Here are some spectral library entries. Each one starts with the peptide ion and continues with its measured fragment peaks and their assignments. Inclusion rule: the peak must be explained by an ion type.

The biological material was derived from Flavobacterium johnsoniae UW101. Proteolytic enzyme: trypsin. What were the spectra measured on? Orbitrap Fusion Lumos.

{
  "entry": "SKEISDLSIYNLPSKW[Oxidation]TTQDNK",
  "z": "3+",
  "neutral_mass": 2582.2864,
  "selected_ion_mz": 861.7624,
  "mzs": [173.127, 185.091, 198.122, 199.107, 200.138, 201.122, 216.133, 228.132, 244.128, 261.154, 278.112, 298.138, 313.186, 316.149, 327.165, 345.175, 376.180, 391.197, 403.181, 430.265, 458.259, 487.212, 504.237, 515.260, 605.288, 706.334, 773.401, 842.419, 890.396, 908.406, 955.499, 973.515, 1036.503, 1123.530, 1202.577, 1203.565, 1220.583, 1447.714, 1610.759, 1611.770],
  "intensities": [113, 103, 198, 104, 97, 171, 707, 106, 136, 396, 345, 223, 368, 289, 293, 731, 134, 149, 196, 98, 172, 134, 94, 131, 250, 354, 134, 151, 470, 241, 125, 185, 126, 209, 260, 394, 999, 132, 138, 168],
  "annotation": ["int. IS-CO", "int. PS", "b2-H2O", "b2-NH3", "int. NL-CO", "int. IS", "b2", "int. NL", "y2-NH3", "y2", "int. YN", "int. ISD-H2O", "int. PSK", "int. ISD", "b3-H2O", "b3", "y3", "int. IYN", "int. SDLS", "a4", "b4", "y4-NH3", "y4", "int. PSKW[Oxidation]", "y5", "y6", "b7", "b8-H2O", "y7-H2O", "y7", "b9-H2O", "b9", "y8", "y9", "y10-H2O", "y10-NH3", "y10", "y12", "y13", "y13 iso1"]
}
Probability correct: 0.90

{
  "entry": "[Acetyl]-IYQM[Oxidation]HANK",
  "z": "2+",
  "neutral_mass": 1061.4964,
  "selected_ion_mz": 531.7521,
  "mzs": [110.070, 128.106, 129.101, 130.085, 136.075, 147.112, 209.102, 244.128, 261.154, 291.169, 292.128, 301.153, 319.164, 332.191, 356.137, 447.221, 454.206, 469.249, 484.195, 522.749, 552.286, 616.284, 680.344, 727.317, 744.342, 843.406, 890.377, 907.404],
  "intensities": [58, 999, 179, 65, 139, 103, 38, 32, 124, 346, 30, 153, 60, 89, 29, 45, 62, 176, 43, 54, 90, 135, 236, 196, 302, 237, 29, 251],
  "annotation": ["imm(H)", "a1", "y1-H2O", "y1-NH3", "imm(Y)", "y1", "int. HA", "y2-NH3", "y2", "a2", "int. YQ", "b2-H2O", "b2", "y3", "int. M[Oxidation]HA", "b3", "y7 2+", "y4", "int. QM[Oxidation]HA", "parent-H2O 2+", "y5-CH4SO", "y5", "y6-CH4SO", "y6-NH3", "y6", "y7-CH4SO", "y7-NH3", "y7"]
}
Probability correct: 0.85